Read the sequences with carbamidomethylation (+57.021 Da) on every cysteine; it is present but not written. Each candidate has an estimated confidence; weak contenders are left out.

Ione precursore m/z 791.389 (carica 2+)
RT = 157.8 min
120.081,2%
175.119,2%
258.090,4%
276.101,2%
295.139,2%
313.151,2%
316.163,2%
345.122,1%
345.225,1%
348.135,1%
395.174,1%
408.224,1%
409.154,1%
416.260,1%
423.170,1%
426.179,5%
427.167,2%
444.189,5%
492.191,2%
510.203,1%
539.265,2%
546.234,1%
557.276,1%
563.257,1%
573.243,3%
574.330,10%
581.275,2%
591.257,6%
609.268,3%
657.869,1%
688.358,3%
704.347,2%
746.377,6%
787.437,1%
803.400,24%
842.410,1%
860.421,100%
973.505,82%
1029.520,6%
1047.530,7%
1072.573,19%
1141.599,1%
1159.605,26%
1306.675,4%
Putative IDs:
  GSMFSVIGGGDSAAAVR [99%]
Mods: none; Formula: C66H108N20O23S; Monoisotopic mass: 1580.7617 Da; Share of listed intensity explained: 86%; Cleavages seen: 11 of 16; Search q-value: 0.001; From protein: Phosphoglycerate kinase (pgk, A0A0V8RR38); Order taken from the database: G1-M3, G10-D11, S12-A13, A15-V16
Fragment annotation: 860.42 [y(10)]; 973.51 [y(11)]; 1159.61 [y(13)]; 803.40 [y(9)]; 1072.57 [y(12)]; 574.33 [y(6)]; 746.38 [y(8)]; 591.26 [b(6)-H2O]; 258.09 [b(3)-H2O]; 1306.68 [y(14)]; 609.27 [b(6)]; 175.12 [y(1)]; 704.35 [b(7)-H2O]; 276.10 [b(3)]; 492.19 [b(5)-H2O]; 120.08 [immonium F]; 581.28 [a(6)]; 510.20 [b(5)]; 842.41 [y(10)-H2O]; 395.17 [a(4)]; 423.17 [b(4)]; 416.26 [y(4)]; 345.23 [y(3)]; 1141.60 [y(13)-H2O]

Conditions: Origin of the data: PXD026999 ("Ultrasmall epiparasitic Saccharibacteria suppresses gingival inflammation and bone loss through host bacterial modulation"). Species of origin: Schaalia odontolytica. The study asks how association with the ultrasmall epibiont Saccharibacteria (TM7) changes its host bacterium Schaalia odontolytica XH001 and its ability to induce periodontal inflammation. Cell wall proteomes of XH001 cultures with and without the TM7 epibiont (5 biological replicates each) were compared by nanoLC-MS/MS. Cells grown 24 h in BHI; SDS boiling, freeze-thaw and washes to purify cell walls; mutanolysin release of cell wall proteins; FASP trypsin digestion; C18 cleanup; nanoLC-MS/MS on Orbitrap Fusion. Experimental condition: material: cell wall; medium: brain heart infusion (BHI) broth; time: 24 h growth; extract: mutanolysin-released cell wall proteins. Enzymatic digestion was performed using trypsin. The peptides were measured on Orbitrap Fusion.